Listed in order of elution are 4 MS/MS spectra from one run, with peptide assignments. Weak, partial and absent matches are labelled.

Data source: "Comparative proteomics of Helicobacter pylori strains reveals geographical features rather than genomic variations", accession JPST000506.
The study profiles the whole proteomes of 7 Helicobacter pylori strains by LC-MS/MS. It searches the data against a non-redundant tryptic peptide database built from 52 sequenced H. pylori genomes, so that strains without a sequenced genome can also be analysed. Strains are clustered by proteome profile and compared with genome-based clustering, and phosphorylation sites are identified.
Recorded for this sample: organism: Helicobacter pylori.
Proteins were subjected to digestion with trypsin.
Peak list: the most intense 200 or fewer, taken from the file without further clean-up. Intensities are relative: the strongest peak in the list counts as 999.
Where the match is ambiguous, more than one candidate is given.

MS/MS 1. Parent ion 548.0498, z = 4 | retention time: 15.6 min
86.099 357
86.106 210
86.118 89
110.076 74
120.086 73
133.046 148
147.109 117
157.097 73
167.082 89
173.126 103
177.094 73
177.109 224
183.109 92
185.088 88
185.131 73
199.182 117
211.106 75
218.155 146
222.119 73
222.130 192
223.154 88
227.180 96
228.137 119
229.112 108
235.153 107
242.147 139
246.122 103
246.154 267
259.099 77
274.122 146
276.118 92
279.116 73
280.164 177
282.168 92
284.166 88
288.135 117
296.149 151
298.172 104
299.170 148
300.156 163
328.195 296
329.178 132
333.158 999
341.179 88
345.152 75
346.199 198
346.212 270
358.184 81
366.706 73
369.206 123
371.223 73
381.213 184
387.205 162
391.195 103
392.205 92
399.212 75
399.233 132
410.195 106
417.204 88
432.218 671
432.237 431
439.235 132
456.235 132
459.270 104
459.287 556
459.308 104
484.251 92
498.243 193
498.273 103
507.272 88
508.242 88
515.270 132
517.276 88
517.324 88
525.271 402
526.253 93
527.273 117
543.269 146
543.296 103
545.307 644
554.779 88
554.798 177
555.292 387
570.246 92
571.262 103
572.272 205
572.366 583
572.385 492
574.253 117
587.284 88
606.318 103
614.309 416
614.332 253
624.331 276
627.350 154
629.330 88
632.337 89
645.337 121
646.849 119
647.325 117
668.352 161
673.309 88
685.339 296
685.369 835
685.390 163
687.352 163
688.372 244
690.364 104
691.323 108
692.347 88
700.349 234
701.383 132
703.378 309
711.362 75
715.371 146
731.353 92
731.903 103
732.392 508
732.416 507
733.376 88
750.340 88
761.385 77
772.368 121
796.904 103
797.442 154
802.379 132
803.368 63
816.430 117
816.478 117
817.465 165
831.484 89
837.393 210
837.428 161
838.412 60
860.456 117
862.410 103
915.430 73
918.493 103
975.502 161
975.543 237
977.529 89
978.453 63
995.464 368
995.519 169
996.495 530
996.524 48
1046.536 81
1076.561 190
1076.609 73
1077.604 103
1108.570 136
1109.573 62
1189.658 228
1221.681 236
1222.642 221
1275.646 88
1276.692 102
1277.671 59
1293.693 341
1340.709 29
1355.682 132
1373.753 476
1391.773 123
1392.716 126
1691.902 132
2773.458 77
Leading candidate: (+57.02)-FQVISALPSLTGSVC(+57.02)LLQAK
Conf.: 70%
Other contenders: other, probability 30%
Explained peaks: 86.10 immonium L/I, 218.16 y(2), 329.18 y(3)-NH3, 333.16 b(2), 346.21 y(3), 366.71 y(6)^2, 387.21 C(+57.02)LL internal, 432.22 b(3), 459.29 y(4), 515.27 C(+57.02)LLQ internal, 545.31 b(4), 572.39 y(5), 614.33 b(5)-H2O, 632.34 b(5), 685.37 b(6)-H2O, 703.38 b(6), 715.37 y(6)-NH3, 732.42 y(6), 816.48 b(7), 831.48 y(7), 918.49 y(8), 975.54 y(9), 1076.56 y(10), 1189.66 y(11), 1276.69 y(12), 1340.71 b(13)-H2O, 1373.75 y(13)

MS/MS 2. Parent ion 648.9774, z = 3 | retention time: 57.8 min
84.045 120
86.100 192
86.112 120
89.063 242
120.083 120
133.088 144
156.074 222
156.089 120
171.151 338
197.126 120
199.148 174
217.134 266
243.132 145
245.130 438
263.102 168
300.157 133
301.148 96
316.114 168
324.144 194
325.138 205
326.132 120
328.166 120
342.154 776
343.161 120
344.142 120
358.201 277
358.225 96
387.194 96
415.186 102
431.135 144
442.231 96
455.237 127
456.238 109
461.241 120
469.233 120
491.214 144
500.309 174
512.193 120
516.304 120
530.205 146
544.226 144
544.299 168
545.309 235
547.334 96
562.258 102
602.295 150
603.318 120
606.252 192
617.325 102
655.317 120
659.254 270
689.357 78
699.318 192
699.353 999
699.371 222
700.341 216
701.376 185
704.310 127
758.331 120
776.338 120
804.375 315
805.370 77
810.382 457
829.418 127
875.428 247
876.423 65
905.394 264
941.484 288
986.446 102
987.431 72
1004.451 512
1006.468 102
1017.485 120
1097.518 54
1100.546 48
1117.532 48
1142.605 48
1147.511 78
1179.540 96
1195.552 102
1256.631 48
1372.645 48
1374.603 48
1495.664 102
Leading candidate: VVFDLN(+0.98)DAEIEPFLWH
Conf.: 95%
Other contenders: none
Formula: C93H129N19O27
Mass error: -10.4 ppm
Explained peaks: 84.05 immonium E-H2O, 120.08 immonium F, 156.07 y(1), 171.15 a(2), 199.15 b(2), 316.11 DAE internal, 324.14 y(2)-H2O, 342.15 y(2), 344.14 DLN(+0.98) internal, 431.14 N(+0.98)DAE internal, 455.24 y(3), 461.24 b(4), 491.21 FDLN(+0.98) internal, 602.30 y(4), 689.36 b(6), 699.35 y(5), 804.38 b(7), 810.38 y(6)-H2O, 875.43 b(8), 876.42 b(8) isotope, 941.48 y(7), 986.45 b(9)-H2O, 987.43 b(9)-NH3, 1004.45 b(9), 1117.53 b(10)

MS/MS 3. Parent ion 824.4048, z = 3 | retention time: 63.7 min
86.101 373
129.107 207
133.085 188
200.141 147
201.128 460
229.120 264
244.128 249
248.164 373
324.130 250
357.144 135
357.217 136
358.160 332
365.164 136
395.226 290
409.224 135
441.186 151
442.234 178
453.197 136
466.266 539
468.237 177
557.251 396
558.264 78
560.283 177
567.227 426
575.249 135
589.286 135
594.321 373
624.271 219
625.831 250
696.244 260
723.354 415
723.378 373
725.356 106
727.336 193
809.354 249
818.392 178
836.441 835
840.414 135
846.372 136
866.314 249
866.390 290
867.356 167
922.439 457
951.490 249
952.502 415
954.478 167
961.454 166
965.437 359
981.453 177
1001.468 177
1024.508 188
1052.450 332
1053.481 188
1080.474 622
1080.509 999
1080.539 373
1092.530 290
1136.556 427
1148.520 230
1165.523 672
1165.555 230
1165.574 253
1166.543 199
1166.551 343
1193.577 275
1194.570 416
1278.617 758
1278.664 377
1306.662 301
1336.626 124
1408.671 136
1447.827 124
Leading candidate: LSVGIEH(+57.02)EQDLLEDLEQAFTK
Conf.: 40%
Other contenders: LSVGIEHE(+57.02)QDLLEDLEQAFTK, probability 10%; LSVGIE(+57.02)HEQDLLEDLEQAFTK, probability 10%; LSVGIEHEQD(+57.02)LLEDLEQAFTK, probability 5%; other, probability 35%
The site of the modification is ambiguous.
Explained peaks (best match): 244.13 SVG internal, 248.16 y(2), 357.22 b(4), 358.16 LED internal, 395.23 y(3), 466.27 y(4), 594.32 y(5), 723.38 y(6), 818.39 b(14)^2, 836.44 y(7), 951.49 y(8), 1001.47 y(16)^2, 1080.51 y(9), 1148.52 b(10)-NH3, 1165.56 b(10), 1193.58 y(10), 1278.62 b(11), 1306.66 y(11)

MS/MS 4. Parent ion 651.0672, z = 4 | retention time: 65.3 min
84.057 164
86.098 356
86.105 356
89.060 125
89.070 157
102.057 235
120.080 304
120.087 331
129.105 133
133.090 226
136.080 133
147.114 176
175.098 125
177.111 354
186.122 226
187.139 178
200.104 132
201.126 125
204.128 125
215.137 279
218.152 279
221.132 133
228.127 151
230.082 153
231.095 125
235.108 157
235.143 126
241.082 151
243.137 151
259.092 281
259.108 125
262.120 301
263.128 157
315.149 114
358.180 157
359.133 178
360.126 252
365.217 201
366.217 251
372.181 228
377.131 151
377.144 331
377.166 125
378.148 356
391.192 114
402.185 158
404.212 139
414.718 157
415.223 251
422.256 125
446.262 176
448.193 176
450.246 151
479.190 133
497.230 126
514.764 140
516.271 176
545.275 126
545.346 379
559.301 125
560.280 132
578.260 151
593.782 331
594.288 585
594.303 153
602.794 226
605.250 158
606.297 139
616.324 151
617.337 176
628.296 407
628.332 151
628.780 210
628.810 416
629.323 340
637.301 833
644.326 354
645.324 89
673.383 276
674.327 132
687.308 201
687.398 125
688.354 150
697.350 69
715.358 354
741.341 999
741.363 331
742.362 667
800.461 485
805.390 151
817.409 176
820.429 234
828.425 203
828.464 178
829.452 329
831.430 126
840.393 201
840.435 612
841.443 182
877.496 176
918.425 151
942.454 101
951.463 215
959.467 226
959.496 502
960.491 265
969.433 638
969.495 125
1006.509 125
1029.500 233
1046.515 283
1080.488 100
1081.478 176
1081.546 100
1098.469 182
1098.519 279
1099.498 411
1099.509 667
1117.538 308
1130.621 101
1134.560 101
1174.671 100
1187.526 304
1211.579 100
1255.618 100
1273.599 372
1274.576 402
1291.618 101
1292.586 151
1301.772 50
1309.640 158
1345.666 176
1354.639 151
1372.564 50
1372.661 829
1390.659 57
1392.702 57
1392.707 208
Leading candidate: AQLHH(+57.02)AIMSASSVIEEVFNDFAK
Conf.: 45%
Other contenders: (+57.02)-AQLHHAIMSASSVIEEVFNDFAK, probability 20%; AQLH(+57.02)HAIMSASSVIEEVFNDFAK, probability 5%; other, probability 30%
The site of the modification is ambiguous.
Explained peaks (best match): 86.10 immonium L/I, 120.08 immonium F, 147.11 y(1), 200.10 b(2), 201.13 y(2)-NH3, 218.15 y(2), 358.18 b(6)^2, 365.22 y(3), 377.14 FND internal, 450.25 b(4), 514.76 b(9)-H2O^2, 516.27 LHH(+57.02)A internal, 593.78 b(11)-H2O^2, 594.29 y(5), 602.79 b(11)^2, 606.30 y(10)^2, 637.30 b(12)-H2O^2, 644.33 b(5), 645.32 b(5) isotope, 697.35 b(6)-H2O, 715.36 b(6), 741.36 y(6), 840.44 y(7), 841.44 y(7) isotope, 942.45 b(8)-NH3, 951.46 y(8)-H2O, 959.50 b(8), 960.49 b(8) isotope, 1029.50 b(9)-NH3, 1046.52 b(9), 1080.49 y(9)-H2O, 1081.48 y(9)-NH3, 1098.52 y(9), 1117.54 b(10), 1211.58 y(10), 1273.60 b(12)-H2O, 1274.58 b(12)-NH3, 1291.62 b(12), 1372.66 b(13)-H2O